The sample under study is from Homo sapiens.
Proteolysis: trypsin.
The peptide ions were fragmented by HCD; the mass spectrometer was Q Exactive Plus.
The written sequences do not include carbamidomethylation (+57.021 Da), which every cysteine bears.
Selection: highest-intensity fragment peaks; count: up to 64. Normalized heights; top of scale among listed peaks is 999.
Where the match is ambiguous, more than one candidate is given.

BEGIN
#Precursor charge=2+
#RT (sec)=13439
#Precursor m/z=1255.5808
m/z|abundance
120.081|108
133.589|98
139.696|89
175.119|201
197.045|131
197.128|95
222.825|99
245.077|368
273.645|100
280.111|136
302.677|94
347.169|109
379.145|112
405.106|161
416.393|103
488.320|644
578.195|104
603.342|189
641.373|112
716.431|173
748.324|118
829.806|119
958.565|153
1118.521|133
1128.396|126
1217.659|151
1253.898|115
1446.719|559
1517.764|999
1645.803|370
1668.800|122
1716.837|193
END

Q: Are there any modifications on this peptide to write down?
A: No modifications to list.

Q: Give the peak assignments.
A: y1+ +R = 175.12, y4+ +SLI = 488.32, y5+ +D = 603.34, y6+ +L = 716.43, y8+ +EI = 958.57, y10+ +QM = 1217.66, y12+ +ND = 1446.72, y13+ +A = 1517.76, y14+ +Q = 1645.80, y15+ +A = 1716.84, DE internal = 245.08, FAQ internal = 347.17, CFA internal = 379.15, DEC internal = 405.11, immonium F = 120.08

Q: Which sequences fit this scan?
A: ELDECFAQANDQMEILDSLIR
Probability correct: 0.99

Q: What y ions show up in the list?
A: y1, y4, y5, y6, y8, y10, y12, y13, y14 and y15.

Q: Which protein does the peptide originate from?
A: Desmoplakin (DSP, P15924), residues 106 to 126.

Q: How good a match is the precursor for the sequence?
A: From the calculated m/z, 1255.5805, an error of +0.2 ppm follows.